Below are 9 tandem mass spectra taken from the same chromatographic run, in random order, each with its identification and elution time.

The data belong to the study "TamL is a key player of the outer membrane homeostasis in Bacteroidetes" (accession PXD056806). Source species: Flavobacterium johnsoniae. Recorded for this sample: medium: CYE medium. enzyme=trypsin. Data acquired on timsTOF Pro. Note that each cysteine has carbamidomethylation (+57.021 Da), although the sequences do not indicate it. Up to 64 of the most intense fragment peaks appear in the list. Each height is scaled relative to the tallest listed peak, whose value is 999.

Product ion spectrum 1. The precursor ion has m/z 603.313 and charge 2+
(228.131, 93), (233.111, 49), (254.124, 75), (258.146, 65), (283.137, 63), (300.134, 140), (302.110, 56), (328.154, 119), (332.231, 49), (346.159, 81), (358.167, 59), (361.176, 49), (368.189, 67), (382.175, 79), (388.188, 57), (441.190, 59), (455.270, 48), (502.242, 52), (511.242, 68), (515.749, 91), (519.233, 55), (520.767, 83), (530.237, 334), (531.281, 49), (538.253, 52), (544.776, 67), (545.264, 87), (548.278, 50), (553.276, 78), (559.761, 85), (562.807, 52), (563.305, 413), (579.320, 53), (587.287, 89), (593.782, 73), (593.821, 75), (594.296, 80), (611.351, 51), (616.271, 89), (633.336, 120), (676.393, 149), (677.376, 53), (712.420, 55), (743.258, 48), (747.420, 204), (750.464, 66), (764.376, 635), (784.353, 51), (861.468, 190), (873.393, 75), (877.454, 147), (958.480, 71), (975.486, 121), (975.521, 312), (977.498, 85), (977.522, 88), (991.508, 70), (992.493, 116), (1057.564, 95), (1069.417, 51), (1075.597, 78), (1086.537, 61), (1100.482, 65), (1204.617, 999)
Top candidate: MVNNAISTVEK
Certainty: firm
Ions assigned:
258.15 y_2-H2O
441.19 b_4-H2O
502.24 a_5
530.24 b_5
563.31 y_5
676.39 y_6
747.42 y_7
861.47 y_8
958.48 y_9-NH3
975.52 y_9
1057.56 y_10-NH3
RT: 29.0 min

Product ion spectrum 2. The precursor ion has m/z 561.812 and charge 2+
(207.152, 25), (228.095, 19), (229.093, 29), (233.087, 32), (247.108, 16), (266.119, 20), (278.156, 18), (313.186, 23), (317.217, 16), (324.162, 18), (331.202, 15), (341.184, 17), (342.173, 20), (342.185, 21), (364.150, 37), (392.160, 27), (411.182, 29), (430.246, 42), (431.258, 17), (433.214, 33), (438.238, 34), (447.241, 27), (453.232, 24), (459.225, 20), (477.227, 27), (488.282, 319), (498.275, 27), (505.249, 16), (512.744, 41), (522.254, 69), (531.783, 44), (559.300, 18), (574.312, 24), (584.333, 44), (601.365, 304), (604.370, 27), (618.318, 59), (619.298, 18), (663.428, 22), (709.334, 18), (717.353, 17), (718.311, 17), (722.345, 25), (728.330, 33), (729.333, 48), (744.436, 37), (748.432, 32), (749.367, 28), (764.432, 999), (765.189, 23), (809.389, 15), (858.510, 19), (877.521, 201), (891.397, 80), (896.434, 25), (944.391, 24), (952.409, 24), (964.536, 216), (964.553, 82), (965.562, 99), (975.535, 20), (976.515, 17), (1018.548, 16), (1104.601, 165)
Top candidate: SASLYIGNGIK
Certainty: firm
Ions assigned:
228.10 b_3-H2O
229.09 internal GNG
317.22 y_3
341.18 b_4-H2O
431.26 y_4
488.28 y_5
522.25 b_5
584.33 y_6-NH3
601.37 y_6
764.43 y_7
877.52 y_8
964.55 y_9
965.56 y_9 M+1
976.52 b_10
1018.55 y_10-NH3
RT: 45.8 min

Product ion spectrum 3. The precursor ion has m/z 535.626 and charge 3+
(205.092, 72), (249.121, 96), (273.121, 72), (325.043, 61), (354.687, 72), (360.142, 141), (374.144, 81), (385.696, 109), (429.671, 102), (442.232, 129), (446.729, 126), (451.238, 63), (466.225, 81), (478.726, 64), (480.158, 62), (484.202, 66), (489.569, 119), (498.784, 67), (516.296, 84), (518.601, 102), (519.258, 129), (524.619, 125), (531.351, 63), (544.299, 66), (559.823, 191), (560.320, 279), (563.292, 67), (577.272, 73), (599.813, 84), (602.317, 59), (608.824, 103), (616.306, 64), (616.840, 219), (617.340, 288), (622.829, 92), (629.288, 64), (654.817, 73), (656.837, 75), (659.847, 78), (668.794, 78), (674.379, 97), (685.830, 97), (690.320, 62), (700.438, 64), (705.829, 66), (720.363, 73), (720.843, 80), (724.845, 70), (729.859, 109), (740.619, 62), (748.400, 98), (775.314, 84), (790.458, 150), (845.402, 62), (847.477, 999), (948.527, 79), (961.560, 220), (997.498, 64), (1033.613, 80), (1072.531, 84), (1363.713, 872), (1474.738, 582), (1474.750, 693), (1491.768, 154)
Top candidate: IQMNSAIGPYKGGIR
Certainty: firm
Ions assigned:
273.12 internal NSA
516.30 y_10++
559.82 y_11++
602.32 b_11++
616.84 y_12++
617.34 y_12++ M+1
790.46 y_7
847.48 y_8
1363.71 y_13
1474.75 y_14-NH3
1491.77 y_14
RT: 45.1 min

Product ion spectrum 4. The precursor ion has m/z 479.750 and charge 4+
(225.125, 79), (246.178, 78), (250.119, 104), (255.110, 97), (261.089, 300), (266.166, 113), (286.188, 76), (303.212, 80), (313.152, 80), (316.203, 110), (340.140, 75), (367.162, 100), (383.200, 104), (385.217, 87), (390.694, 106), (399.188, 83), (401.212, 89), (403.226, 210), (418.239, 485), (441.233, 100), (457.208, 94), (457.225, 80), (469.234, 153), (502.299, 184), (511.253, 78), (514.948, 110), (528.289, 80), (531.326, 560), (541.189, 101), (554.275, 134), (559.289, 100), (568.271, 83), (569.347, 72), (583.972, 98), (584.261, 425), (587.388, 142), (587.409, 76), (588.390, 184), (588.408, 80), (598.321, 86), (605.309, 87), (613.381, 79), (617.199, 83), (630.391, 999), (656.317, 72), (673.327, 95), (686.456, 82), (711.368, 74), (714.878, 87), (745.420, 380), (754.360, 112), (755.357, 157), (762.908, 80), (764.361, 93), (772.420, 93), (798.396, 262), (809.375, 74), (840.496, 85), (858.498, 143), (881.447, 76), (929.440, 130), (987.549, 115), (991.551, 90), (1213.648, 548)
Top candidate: MEINSKPEELDVLDRK
Certainty: firm
Ions assigned:
261.09 b_2
266.17 y_4++
286.19 y_2-NH3
303.21 y_2
385.22 internal LDR
401.21 y_3-NH3
418.24 y_3
457.23 internal ELDV
514.95 y_13+++
531.33 y_4
598.32 y_10-H2O++
630.39 y_5
714.88 y_12++
745.42 y_6
762.91 y_13-H2O++
798.40 b_14-H2O++
840.50 y_7-H2O
858.50 y_7
929.44 b_8
987.55 y_8
1213.65 y_10
RT: 50.9 min

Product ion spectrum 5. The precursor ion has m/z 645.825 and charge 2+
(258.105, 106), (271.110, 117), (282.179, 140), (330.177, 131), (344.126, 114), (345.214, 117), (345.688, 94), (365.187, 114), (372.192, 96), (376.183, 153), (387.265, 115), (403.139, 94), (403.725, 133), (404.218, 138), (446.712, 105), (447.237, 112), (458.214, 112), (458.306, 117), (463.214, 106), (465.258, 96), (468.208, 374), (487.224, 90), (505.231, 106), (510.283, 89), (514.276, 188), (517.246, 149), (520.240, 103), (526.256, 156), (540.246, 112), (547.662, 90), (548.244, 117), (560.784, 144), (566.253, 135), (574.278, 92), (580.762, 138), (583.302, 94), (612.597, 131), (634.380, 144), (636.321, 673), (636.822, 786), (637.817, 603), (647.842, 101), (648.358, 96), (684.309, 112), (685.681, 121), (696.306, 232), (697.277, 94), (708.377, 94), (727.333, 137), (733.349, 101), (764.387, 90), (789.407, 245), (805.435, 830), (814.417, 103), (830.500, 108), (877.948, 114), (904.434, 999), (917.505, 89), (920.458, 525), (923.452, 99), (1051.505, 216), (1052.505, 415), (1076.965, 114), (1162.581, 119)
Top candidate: QEIDPMIVSMK
Certainty: firm
Ions assigned:
258.11 b_2
344.13 internal DPM
345.69 y_6-H2O++
365.19 y_3
468.21 b_4-H2O
566.25 b_5-NH3
636.82 precursor-H2O++
696.31 b_6-H2O
697.28 b_6-NH3
708.38 y_6
805.44 y_7
920.46 y_8
1162.58 y_10
RT: 61.2 min

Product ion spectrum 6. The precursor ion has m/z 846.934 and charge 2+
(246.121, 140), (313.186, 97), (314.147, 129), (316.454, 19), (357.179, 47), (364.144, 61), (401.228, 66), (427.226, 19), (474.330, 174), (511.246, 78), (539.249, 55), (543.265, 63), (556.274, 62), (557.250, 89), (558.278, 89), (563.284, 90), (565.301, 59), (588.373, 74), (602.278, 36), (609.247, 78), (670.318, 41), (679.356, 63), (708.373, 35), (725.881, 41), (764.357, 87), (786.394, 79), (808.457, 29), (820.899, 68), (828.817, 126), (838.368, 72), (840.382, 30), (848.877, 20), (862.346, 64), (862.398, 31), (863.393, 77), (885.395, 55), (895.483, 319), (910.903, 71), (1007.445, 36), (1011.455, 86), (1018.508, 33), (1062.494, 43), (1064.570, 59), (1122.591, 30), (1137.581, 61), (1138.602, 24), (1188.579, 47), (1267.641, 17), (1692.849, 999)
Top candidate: NQALENQSGYNTIIK
Certainty: firm
Ions assigned:
313.19 internal QAL
314.15 b_3
357.18 internal LEN
427.23 b_4
474.33 y_4
539.25 b_5-NH3
556.27 b_5
588.37 y_5
670.32 b_6
725.88 y_13++
808.46 y_7
885.40 b_8
895.48 y_8
1137.58 y_10
1692.85 precursor
RT: 44.7 min

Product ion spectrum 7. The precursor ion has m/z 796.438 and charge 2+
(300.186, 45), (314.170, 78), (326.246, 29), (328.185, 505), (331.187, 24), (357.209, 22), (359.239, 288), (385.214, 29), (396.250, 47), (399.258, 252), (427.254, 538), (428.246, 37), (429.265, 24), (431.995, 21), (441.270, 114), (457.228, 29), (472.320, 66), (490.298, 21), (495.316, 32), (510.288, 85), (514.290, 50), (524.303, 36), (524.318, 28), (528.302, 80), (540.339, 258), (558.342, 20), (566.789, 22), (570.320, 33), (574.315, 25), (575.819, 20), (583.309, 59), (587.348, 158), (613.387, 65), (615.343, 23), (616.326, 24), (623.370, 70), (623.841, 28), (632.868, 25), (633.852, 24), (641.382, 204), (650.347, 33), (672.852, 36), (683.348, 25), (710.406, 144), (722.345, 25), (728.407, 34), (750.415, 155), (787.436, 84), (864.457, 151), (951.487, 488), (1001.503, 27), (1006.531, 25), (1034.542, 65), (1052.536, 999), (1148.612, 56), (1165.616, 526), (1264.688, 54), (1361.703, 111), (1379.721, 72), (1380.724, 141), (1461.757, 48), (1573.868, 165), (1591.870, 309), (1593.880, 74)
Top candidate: IVDVLTSNYDIIAR
Certainty: firm
Ions assigned:
300.19 a_3
314.17 internal VDV
328.19 b_3
359.24 y_3
399.26 a_4
427.25 b_4
472.32 y_4
540.34 b_5
570.32 y_5-NH3
574.32 y_10-H2O++
583.31 y_10++
587.35 y_5
613.39 a_6
623.37 b_6-H2O
623.84 y_11-H2O++
641.38 b_6
710.41 b_7-H2O
728.41 b_7
750.42 y_6
787.44 precursor-H2O++
864.46 y_7
951.49 y_8
1052.54 y_9
1165.62 y_10
1264.69 y_11
1361.70 y_12-H2O
1379.72 y_12
1461.76 y_13-NH3
1591.87 precursor
RT: 73.2 min

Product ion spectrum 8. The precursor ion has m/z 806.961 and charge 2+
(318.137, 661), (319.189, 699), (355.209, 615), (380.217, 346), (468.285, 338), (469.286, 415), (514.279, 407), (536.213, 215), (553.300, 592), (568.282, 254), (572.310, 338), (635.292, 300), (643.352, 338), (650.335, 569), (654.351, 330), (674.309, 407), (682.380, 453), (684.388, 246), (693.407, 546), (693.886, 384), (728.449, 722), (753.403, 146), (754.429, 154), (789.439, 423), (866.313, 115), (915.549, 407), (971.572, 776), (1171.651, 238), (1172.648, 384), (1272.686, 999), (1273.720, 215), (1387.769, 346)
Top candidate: VQLTEAGSVFLIHAK
Certainty: firm
Ions assigned:
355.21 y_3
553.30 b_5-H2O
684.39 y_13-H2O++
728.45 y_6
971.57 y_9
1171.65 y_11
1272.69 y_12
RT: 67.2 min

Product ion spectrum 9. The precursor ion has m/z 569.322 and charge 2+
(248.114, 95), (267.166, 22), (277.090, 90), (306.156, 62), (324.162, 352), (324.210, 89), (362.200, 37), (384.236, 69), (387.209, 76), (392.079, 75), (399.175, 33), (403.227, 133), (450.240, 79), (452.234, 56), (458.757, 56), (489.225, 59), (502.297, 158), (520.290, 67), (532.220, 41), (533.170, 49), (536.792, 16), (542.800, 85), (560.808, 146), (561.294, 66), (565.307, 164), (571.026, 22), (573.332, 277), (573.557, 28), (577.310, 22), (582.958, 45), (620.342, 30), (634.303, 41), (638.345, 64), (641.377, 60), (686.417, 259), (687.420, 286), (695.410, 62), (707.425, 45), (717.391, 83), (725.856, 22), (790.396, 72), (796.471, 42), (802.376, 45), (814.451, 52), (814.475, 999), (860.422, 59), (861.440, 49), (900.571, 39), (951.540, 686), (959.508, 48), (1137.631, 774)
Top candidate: SVHQIAVVER
Certainty: firm
Ions assigned:
306.16 b_3-H2O
324.16 b_3
403.23 y_3
502.30 y_4
560.81 precursor-NH3++
565.31 b_5
573.33 y_5
686.42 y_6
796.47 y_7-H2O
814.48 y_7
951.54 y_8
1137.63 precursor
RT: 19.9 min